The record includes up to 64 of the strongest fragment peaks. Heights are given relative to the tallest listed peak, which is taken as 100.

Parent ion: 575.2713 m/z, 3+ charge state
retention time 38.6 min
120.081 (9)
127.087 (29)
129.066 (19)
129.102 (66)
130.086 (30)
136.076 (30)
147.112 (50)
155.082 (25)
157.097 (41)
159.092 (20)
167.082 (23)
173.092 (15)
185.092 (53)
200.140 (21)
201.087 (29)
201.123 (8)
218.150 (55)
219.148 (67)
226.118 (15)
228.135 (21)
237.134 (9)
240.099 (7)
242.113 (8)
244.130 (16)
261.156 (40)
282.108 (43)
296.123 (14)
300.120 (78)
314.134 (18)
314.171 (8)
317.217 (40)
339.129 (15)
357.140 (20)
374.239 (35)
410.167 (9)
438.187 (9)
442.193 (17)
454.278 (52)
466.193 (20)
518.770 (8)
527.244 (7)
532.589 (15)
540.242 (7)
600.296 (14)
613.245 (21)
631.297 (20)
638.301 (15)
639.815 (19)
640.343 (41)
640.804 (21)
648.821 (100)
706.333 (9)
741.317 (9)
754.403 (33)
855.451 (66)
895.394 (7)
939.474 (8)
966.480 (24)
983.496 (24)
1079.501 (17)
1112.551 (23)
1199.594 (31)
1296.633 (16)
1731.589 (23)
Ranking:
1. AGPSDPSEQTNWHVAK, high, 99%
Formula: C74H110N22O26
Calculated monoisotopic mass: 1722.7962 Da
Share of listed intensity explained: 71%
Backbone bonds with an ion: 13 of 15
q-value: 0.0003
Organism: Drosophila melanogaster
Observed mass: 1722.792 Da
Order not shown by the fragments: A1-G2, N11-W12
Assignments: 127.087: internal GP-CO; 129.066: b2; 129.102: y1-H2O; 130.086: y1-NH3; 147.112: y1; 155.082: internal GP; 157.097: internal PS-CO; 159.092: imm(W); 167.082: internal PS-H2O; 185.092: internal PS; 200.140: y2-H2O; 201.123: y2-NH3; 218.150: y2; 226.118: b3; 237.134: internal HV; 242.113: internal GPS; 282.108: internal PSD-H2O; 296.123: internal PSE-H2O; 300.120: internal PSD; 314.134: internal PSE; 317.217: y3; 357.140: internal GPSD; 410.167: b5-H2O; 438.187: internal NWH; 442.193: internal PSEQ; 454.278: y4; 532.589: y14+++; 600.296: y10++; 613.245: internal PSDPSE; 639.815: y11-H2O++; 648.821: y11++; 706.333: y12++; 741.317: b8; 754.403: y6; 855.451: y7; 966.480: y8-NH3; 983.496: y8; 1112.551: y9; 1199.594: y10; 1296.633: y11

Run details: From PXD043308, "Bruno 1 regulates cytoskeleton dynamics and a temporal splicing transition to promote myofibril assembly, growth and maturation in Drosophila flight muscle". This sample is of Drosophila melanogaster origin. The sample: material: flight muscle. Digestion of the proteins employed trypsin. Fragmentation by HCD; spectra measured on Q Exactive HF.